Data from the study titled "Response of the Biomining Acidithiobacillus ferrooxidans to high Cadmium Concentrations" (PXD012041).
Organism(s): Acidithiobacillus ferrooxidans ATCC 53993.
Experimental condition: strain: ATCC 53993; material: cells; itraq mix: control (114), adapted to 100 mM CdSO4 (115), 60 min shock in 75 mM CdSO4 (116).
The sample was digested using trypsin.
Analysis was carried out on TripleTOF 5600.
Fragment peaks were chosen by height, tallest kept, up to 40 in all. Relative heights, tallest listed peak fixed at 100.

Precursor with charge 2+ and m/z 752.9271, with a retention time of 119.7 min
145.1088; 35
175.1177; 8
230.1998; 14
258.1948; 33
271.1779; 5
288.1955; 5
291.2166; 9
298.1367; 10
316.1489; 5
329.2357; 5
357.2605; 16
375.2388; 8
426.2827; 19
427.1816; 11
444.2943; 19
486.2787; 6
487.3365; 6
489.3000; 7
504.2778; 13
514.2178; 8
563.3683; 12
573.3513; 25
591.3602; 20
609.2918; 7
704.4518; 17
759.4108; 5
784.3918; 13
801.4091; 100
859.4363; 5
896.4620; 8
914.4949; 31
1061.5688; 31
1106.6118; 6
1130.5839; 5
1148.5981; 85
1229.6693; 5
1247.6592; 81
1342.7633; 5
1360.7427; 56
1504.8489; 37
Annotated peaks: 175.1177 -> y1 +R, 375.2388 -> y3 +SL, 504.2778 -> y4 +E, 801.4091 -> y7 +PAE, 914.4949 -> y8 +L, 1061.5688 -> y9 +F, 1148.5981 -> y10 +S, 1247.6592 -> y11 +V, 258.1948 -> b1 +(itraq4)-I, 357.2605 -> b2 +V, 444.2943 -> b3 +S, 591.3602 -> b4 +F, 704.4518 -> b5 +L, 271.1779 -> y2-NH3, 784.3918 -> y7-NH3, 1130.5839 -> y10-H2O, 1229.6693 -> y11-H2O, 426.2827 -> b3-H2O, 573.3513 -> b4-H2O, 230.1998 -> a1, 563.3683 -> a4, 1504.8489 -> prec, 427.1816 -> int(PAEE), 514.2178 -> int(PAEES), 145.1088 -> cleaved tag
ID: (itraq4)-IVSFLPAEESLR
Reliability: 0.99
Modified residues: an iTRAQ 4-plex tag on the N-terminus
Calculated monoisotopic mass: 1503.8419 Da
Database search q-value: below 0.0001
Source protein: Lon protease (lon, A0A2W1KHP4)
Measured neutral mass: 1503.840 Da
Order taken from the database: P6-E8, S10-L11